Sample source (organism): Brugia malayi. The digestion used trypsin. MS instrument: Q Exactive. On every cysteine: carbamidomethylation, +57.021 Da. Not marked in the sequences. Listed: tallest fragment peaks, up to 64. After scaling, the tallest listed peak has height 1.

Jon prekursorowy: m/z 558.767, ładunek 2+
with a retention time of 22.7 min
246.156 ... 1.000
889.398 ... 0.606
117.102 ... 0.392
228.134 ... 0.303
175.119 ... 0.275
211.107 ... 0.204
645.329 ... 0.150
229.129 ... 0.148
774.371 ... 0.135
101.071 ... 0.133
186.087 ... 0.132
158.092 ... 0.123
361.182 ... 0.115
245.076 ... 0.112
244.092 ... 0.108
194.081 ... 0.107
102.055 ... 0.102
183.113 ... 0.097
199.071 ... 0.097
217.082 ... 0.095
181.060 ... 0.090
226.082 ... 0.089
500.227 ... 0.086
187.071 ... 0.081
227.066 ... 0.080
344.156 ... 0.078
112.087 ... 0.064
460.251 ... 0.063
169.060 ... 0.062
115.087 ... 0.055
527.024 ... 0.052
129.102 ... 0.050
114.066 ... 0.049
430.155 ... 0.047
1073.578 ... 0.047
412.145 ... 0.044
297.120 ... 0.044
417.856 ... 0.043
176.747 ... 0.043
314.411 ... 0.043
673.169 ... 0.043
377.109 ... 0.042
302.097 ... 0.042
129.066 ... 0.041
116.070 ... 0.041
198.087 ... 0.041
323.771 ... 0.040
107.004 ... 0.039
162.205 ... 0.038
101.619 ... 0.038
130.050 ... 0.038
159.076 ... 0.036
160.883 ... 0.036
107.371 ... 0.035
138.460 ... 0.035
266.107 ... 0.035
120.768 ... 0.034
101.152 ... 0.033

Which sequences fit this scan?
VQDEGQVDAR - almost certain

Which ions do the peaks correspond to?
101.07 [Q immonium]; 102.06 [E immonium]; 112.09 [R-NH3 immonium]; 158.09 [y(1)-NH3]; 159.08 [EG-CO internal]; 169.06 [EG-H2O internal]; 175.12 [y(1)]; 186.09 [GQ internal]; 187.07 [EG internal]; 211.11 [b(2)-NH3]; 217.08 [DE-CO internal]; 227.07 [DE-H2O internal]; 228.13 [b(2)]; 229.13 [y(2)-NH3]; 244.09 [QD internal]; 245.08 [DE internal]; 246.16 [y(2)]; 302.10 [DEG internal]; 344.16 [y(3)-NH3]; 361.18 [y(3)]; 430.16 [QDEG internal]; 460.25 [y(4)]; 500.23 [y(9)-H2O^2]; 645.33 [y(6)]; 774.37 [y(7)]; 889.40 [y(8)]

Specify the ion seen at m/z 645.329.
m/z 645.329: y(6), the last 6 residues (GQVDAR), charge 1+.

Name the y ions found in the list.
y1, y2, y3, y4, y6, y7 and y8.

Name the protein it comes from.
protein-disulfide reductase (Bm1_31550, A0A0K0J682), residues 145 to 154.

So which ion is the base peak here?
At m/z 246.156: y(2), corresponding to the last 2 residues (AR), charge 1+.